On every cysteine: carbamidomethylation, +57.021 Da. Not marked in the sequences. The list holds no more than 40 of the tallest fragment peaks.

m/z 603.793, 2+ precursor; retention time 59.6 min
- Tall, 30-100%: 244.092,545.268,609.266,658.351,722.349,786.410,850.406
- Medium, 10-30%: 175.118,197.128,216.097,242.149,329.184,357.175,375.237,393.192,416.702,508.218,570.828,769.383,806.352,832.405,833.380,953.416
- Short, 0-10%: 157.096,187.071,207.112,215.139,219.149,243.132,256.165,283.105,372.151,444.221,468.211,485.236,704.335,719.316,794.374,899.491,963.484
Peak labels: 175.118 [y_1] | 187.071 [GE internal] | 197.128 [LT-18 internal] | 215.139 [LT internal] | 216.097 [a_3] | 242.149 [IQ internal] | 243.132 [EI internal] | 244.092 [b_3] | 329.184 [a_4] | 357.175 [b_4] | 393.192 [y_3] | 416.702 [y_7-18(2+)] | 444.221 [y_4-64] | 468.211 [b_5-17] | 485.236 [b_5] | 508.218 [y_4] | 545.268 [y_5-64] | 609.266 [y_5] | 658.351 [y_6-64] | 704.335 [y_6-18] | 722.349 [y_6] | 786.410 [y_7-64] | 832.405 [y_7-18] | 833.380 [y_7-17] | 850.406 [y_7] | 899.491 [y_8-64] | 963.484 [y_8]
Best hit: GGEIQLTDAM(+15.99)R, probability 0.99
PTMs: oxidation on M10
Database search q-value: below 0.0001
Organism: Aquifex aeolicus
Stretches of unproven order: G1-E3, A9-M10

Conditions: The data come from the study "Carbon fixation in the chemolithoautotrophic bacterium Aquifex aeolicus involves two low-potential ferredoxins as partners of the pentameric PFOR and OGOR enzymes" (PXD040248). The sample derives from Aquifex aeolicus. Recorded for this sample: strain: VF5; material: cells; medium: SME mineral medium with thiosulfate under H2/CO2; time: late exponential phase; extract: total protein extract (5% SDS), S-Trap digestion. Digested with trypsin. Mass spectrometer: Q Exactive. Fragmentation method: HCD.